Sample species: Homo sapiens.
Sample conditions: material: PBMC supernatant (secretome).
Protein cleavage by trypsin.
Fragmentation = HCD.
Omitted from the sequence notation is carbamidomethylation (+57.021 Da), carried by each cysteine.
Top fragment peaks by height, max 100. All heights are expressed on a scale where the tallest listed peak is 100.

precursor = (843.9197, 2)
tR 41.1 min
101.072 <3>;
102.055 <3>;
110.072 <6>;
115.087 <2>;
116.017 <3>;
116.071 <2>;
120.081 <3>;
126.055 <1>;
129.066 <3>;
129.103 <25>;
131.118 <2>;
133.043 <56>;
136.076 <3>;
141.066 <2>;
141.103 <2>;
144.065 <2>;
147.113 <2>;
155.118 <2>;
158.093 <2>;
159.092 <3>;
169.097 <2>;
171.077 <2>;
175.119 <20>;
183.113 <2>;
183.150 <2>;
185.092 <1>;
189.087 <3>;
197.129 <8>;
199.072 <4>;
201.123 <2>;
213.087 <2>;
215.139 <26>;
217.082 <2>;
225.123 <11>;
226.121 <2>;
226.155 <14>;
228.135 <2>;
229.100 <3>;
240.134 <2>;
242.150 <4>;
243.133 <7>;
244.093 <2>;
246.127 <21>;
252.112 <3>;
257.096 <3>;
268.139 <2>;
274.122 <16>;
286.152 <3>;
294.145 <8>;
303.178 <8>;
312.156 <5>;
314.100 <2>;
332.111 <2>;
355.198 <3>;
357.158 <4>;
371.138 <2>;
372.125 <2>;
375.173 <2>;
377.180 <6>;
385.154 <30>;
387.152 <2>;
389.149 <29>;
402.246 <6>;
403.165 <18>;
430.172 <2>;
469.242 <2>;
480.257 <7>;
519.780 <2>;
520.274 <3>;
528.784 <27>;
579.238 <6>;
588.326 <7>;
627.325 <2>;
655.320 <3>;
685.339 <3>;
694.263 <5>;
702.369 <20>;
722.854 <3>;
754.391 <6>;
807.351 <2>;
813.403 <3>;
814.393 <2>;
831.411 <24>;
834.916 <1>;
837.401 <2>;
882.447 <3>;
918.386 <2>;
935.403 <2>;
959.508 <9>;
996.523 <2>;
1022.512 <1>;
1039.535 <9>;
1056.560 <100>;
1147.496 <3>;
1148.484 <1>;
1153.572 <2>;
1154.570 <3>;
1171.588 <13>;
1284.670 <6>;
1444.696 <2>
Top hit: ELCLDPKENWVQR
P(correct): 99%
Elemental formula: C73H115N21O23S
Calculated mass: 1685.8195 Da
Precursor mass error: +3.1 ppm
Cleavages seen: 11 of 12
Source protein: Interleukin-8 (CXCL8, P10145)
Residues: 75-87
Taxon: Homo sapiens
Order not fixed by the main ion series: E1-L2
Assigned peaks: y1 = 175.119, y2 = 303.178, y3 = 402.246, y4 = 588.326, y5 = 702.369, y6 = 831.411, y7 = 959.508, y7^2+ = 480.257, y8 = 1056.560, y8^2+ = 528.784, y9 = 1171.588, y10 = 1284.670, y11 = 1444.696, y11^2+ = 722.854, b2 = 243.133, b3 = 403.165, y1-17 = 158.093, y2-17 = 286.152, y5-17 = 685.339, y6-18 = 813.403, y6-17 = 814.393, y8-17 = 1039.535, y8-18^2+ = 519.780, y8-17^2+ = 520.274, y9-18 = 1153.572, y9-17 = 1154.570, b2-18 = 225.123, b3-18 = 385.154, a1 = 102.055, a2 = 215.139, a3 = 375.173, p-18^2+ = 834.916, internal DP-28 = 185.092, internal DP = 213.087, internal PK = 226.155, internal VQ = 228.135, internal EN = 244.093, internal LC-28 = 246.127, internal LC = 274.122, internal PKE = 355.198, internal CLD = 389.149, internal ENW = 430.172, internal PKEN = 469.242, internal PKENW = 655.320, internal PKENWV = 754.391, imm. Q = 101.072, imm. C(cam) = 133.043, imm. W = 159.092